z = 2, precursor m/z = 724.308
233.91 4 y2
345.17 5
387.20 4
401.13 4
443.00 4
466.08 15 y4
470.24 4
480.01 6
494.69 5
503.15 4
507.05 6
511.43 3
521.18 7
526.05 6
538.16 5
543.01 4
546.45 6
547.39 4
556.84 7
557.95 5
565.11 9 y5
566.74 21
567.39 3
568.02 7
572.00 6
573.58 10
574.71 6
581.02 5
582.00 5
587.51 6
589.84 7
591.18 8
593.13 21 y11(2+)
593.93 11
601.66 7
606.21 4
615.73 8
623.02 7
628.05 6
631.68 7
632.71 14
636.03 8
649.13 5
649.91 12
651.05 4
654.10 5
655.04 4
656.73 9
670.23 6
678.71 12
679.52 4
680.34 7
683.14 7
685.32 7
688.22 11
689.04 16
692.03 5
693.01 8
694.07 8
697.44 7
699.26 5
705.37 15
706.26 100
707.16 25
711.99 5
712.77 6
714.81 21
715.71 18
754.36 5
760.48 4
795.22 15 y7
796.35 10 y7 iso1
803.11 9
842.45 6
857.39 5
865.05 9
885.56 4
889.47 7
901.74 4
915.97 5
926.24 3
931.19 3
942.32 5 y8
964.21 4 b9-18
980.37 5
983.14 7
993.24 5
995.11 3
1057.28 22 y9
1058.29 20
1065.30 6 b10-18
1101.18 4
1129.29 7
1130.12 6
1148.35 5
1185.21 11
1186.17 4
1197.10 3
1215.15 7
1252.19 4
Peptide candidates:
  FDGADM(ox)TEVTMSK - 90%
Chemical formula: C59H94N14O24S2
Monoisotopic mass: 1446.6007 Da
Intensity explained: 13%
Bonds covered: 7 of 12
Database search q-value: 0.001
Organism: Ceratopteris richardii
Neutral mass: 1446.601 Da
Residues the ladder does not order: F1-D2, G3-A4, T7-E8, T10-M11, S12-K13

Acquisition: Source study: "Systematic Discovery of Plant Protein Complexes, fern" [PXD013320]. In terms of species, the sample is from Ceratopteris richardii. Recorded for this sample: run type: fraction series; material: frond extract; extract: native extract, size exclusion chromatography. The protein sample was treated with trypsin for digestion. Instrument used: Orbitrap Fusion. Fragments were measured at unit resolution, so match them within 0.5 m/z.